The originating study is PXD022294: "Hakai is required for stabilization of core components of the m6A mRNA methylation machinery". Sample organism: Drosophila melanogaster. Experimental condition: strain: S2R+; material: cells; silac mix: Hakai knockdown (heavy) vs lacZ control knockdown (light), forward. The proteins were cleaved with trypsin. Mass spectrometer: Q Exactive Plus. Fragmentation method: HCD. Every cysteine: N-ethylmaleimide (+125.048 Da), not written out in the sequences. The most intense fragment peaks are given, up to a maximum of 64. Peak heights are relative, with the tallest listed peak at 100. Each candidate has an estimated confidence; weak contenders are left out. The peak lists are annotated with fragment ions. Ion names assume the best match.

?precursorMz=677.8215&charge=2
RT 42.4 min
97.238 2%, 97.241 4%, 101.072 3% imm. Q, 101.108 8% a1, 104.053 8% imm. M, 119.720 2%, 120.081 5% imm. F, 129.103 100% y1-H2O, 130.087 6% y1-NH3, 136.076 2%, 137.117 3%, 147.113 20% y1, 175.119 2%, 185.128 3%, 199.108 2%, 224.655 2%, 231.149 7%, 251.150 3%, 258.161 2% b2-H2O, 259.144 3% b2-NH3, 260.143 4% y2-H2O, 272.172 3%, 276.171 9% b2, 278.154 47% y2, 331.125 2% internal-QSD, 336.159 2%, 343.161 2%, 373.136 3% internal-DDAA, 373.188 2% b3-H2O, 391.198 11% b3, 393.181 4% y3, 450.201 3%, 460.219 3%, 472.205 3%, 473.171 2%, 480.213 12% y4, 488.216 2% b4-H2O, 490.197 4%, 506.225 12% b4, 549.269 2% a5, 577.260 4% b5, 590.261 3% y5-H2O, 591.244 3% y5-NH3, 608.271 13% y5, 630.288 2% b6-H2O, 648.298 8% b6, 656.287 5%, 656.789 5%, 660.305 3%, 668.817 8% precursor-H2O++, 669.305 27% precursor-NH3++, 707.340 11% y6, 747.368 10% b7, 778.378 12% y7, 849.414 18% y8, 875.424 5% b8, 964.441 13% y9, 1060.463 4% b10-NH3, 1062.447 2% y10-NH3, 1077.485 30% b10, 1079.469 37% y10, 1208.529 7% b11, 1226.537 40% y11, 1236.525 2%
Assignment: KFDDAAVQSDMK [99%]
Mods: none; Intensity explained: 88%; Backbone bonds with an ion: 11 of 11; Order not fixed by the main ion series: none